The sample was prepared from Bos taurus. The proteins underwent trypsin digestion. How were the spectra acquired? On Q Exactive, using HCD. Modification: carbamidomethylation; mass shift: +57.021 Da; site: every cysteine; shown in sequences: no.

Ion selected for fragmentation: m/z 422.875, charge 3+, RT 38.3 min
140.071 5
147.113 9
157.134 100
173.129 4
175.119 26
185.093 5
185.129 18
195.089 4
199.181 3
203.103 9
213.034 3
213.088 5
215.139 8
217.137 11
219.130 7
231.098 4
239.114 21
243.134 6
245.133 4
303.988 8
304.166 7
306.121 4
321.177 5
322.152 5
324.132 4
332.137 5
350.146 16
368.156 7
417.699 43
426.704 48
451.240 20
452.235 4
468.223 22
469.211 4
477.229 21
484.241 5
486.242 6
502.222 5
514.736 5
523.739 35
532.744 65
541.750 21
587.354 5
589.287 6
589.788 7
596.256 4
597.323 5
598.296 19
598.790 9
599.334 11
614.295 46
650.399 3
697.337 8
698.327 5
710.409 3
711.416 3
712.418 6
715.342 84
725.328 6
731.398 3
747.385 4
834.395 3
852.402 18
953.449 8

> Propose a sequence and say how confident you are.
{"ALETHTYFER": "99%"}

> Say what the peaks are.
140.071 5 none
147.113 9 none
157.134 100 a2+
173.129 4 none
175.119 26 y1+
185.093 5 none
185.129 18 b2+
195.089 4 none
199.181 3 none
203.103 9 internal-ET-CO
213.034 3 none
213.088 5 internal-ET-H2O
215.139 8 internal-LE-CO
217.137 11 none
219.130 7 none
231.098 4 internal-ET
239.114 21 internal-TH
243.134 6 internal-LE
245.133 4 none
303.988 8 none
304.166 7 y2+
306.121 4 none
321.177 5 none
322.152 5 none
324.132 4 none
332.137 5 none
350.146 16 internal-ETH-H2O
368.156 7 internal-ETH
417.699 43 y6-H2O++
426.704 48 y6++
451.240 20 none
452.235 4 none
468.223 22 y7-H2O++
469.211 4 none
477.229 21 y7++
484.241 5 none
486.242 6 none
502.222 5 none
514.736 5 none
523.739 35 none
532.744 65 y8-H2O++
541.750 21 y8++
587.354 5 none
589.287 6 y9-H2O++
589.788 7 y9-H2O++ iso1
596.256 4 none
597.323 5 none
598.296 19 y9++
598.790 9 none
599.334 11 none
614.295 46 y4+
650.399 3 none
697.337 8 y5-H2O+
698.327 5 none
710.409 3 none
711.416 3 none
712.418 6 none
715.342 84 y5+
725.328 6 none
731.398 3 none
747.385 4 none
834.395 3 y6-H2O+
852.402 18 y6+
953.449 8 y7+

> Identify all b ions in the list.
b2.

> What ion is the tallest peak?
m/z 157.134 is assigned as a2+, that is, the first 2 residues (AL), charge 1+, minus CO.

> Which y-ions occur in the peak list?
y1, y2, y4, y5, y6, y7, y8 and y9.

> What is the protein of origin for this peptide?
Ig-like domain-containing protein (G5E5T5), residues 322 to 331; the same sequence is also encoded elsewhere (other genes: 3).